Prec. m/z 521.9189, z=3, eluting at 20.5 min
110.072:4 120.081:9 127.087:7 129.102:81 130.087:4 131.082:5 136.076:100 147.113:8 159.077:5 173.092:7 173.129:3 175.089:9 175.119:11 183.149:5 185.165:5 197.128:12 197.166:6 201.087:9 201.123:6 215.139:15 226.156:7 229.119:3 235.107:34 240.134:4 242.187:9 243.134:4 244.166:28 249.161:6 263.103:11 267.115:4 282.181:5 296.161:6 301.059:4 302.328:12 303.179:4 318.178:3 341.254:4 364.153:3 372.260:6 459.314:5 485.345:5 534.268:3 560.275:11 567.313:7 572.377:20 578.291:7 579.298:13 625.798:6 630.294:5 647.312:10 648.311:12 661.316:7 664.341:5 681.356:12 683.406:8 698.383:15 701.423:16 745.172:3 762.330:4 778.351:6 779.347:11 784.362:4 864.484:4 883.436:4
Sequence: ELAMSDDIDDKRR
Certainty: probable
Modified residues: none
Molecular formula: C62H106N20O25S
Matched intensity: 10%
Bond coverage: 5 of 12
Stretches of unproven order: E1-L2, S5-D10, K11-R12
Peaks accounted for: {"175.119": "y1", "215.139": "a2", "243.134": "b2", "296.161": "b3-H2O", "459.314": "y3", "560.275": "y9 2+", "625.798": "y10 2+", "661.316": "y11 2+"}
Likely also present: KIVENNYESLKPK [z=3] - y1 147.113, b2 242.187, y2 244.166, b3 341.254, y3 372.260, y4 485.345, y5 572.377, b6 698.383, y6 701.423, y7 864.484

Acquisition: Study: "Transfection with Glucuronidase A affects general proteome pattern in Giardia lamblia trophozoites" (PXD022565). The sample was sourced from Giardia duodenalis assemblage B. Sample details: strain: WBC6; material: trophozoites; genotype: wild type (untransfected); medium: modified TYI-S-33. Digest: trypsin. Tandem mass spectra were obtained on Q Exactive HF by means of HCD fragmentation.